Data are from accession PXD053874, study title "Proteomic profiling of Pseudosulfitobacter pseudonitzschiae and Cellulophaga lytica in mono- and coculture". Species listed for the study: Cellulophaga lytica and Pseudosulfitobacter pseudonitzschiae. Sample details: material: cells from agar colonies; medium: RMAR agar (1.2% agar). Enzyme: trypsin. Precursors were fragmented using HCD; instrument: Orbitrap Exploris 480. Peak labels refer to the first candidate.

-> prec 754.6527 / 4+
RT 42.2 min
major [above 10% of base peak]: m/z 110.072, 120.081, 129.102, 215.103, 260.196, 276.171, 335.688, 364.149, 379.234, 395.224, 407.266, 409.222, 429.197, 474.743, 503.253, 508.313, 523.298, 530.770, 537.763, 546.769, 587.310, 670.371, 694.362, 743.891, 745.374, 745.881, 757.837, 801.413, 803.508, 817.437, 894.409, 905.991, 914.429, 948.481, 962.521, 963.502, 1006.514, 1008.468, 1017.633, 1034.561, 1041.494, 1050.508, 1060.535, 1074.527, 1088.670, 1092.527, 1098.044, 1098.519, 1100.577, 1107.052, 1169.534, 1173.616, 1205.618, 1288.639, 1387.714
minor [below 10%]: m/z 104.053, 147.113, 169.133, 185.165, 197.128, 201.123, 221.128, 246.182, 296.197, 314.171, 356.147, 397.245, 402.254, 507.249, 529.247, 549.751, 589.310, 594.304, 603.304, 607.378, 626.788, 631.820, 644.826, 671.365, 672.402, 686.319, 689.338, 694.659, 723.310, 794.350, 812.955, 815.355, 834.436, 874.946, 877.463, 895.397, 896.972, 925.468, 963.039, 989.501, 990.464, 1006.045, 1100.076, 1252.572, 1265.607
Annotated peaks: 260.20 is y2 +KI; 407.27 is y3 +F; 508.31 is y4 +T; 607.38 is y5 +V; 803.51 is y7 +PV; 402.25 is y7++; 1017.63 is y9 +TI; 1088.67 is y10 +A; 812.96 is y15++; 905.99 is y17++ +GE; 962.52 is y18++ +I; 1006.05 is y19++ +S; 1034.56 is y20++ +G; 1100.08 is y21++ +M; 1173.62 is y22++ +F; 523.30 is b5; 670.37 is b6 +F; 335.69 is b6++; 817.44 is b7 +F; 409.22 is b7++; 948.48 is b8 +M; 474.74 is b8++; 503.25 is b9++ +G; 1092.53 is b10 +S; 546.77 is b10++; 1205.62 is b11 +I; 603.30 is b11++; 631.82 is b12++ +G; 1050.51 is b20++; 1107.05 is b21++ +I; 896.97 is y17-H2O++; 1074.53 is b10-H2O; 537.76 is b10-H2O++; 594.30 is b11-H2O++; 1041.49 is b20-H2O++; 1098.04 is b21-H2O++; 1098.52 is b21-NH3++; 169.13 is int(PV-CO); 197.13 is int(PV); 201.12 is int(LS); 215.10 is int(DV); 276.17 is int(FK); 296.20 is int(PVV); 397.25 is int(PVVT); 104.05 is imm. M; 110.07 is imm. H; 120.08 is imm. F; 1100.58 is y21++ iso1
Possible identities:
#1 KGLSHFFMGSIGEDVANHATIPVVTFKI [99%]
Chemical formula: C139H215N35O38S; Share of listed intensity explained: 55%; Cleavages seen: 17 of 27; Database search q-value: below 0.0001; Protein: UspA domain-containing protein (Celly_2212, F0RFQ8); Organism: Cellulophaga lytica; Neutral mass: 3014.582 Da